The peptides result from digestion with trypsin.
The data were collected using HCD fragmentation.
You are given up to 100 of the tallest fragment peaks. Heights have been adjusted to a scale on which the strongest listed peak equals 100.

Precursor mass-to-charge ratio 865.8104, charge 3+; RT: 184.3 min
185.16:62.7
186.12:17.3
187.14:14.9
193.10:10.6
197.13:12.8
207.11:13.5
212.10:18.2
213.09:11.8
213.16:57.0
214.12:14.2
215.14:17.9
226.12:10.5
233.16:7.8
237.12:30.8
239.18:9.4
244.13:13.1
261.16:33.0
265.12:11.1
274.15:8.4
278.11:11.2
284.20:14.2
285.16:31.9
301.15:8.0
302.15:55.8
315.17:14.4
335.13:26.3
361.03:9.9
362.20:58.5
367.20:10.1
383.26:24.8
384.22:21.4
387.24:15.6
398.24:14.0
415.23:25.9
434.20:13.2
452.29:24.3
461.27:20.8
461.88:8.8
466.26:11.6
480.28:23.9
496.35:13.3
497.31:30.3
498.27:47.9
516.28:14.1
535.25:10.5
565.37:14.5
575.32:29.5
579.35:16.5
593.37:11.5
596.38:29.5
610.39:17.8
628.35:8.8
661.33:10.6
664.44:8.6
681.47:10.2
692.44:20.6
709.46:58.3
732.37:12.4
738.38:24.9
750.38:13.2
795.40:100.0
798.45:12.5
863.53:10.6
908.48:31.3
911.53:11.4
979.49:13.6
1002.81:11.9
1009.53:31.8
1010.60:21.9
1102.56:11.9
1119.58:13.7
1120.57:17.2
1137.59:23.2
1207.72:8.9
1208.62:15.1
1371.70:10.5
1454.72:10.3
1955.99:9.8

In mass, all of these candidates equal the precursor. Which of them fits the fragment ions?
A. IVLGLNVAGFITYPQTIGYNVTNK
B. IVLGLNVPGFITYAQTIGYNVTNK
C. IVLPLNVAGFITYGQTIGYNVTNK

B, sequence IVLGLNVPGFITYAQTIGYNVTNK. Matches among the b and y ions: 14 for A, 18 for B and 10 for C.

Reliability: 99%
Fragment assignments:
185.16,a2
186.12,internal NV-28
187.14,internal IT-28
197.13,internal VP
213.16,b2
214.12,internal NV
215.14,internal IT
237.12,internal TY-28
244.13,y2-17
261.16,y2
265.12,internal TY
278.11,internal YN
284.20,internal LGL
285.16,internal GLN
301.15,internal AQT
302.15,internal PGF
315.17,internal NVT
335.13,internal GYN
362.20,y3
383.26,b4
384.22,internal GLNV
398.24,internal LGLN
415.23,internal PGFI
434.20,internal GYNV
461.27,y4
496.35,b5
516.28,internal PGFIT
575.32,y5
593.37,b6-17
610.39,b6
681.47,a7
692.44,b7-17
709.46,b7
738.38,y6
795.40,y7
863.53,b9
908.48,y8
1009.53,y9
1010.60,b10
1119.58,y10-18
1120.57,y10-17
1137.59,y10
1207.72,b12-17
1208.62,y11
1371.70,y12
1454.72,y13-18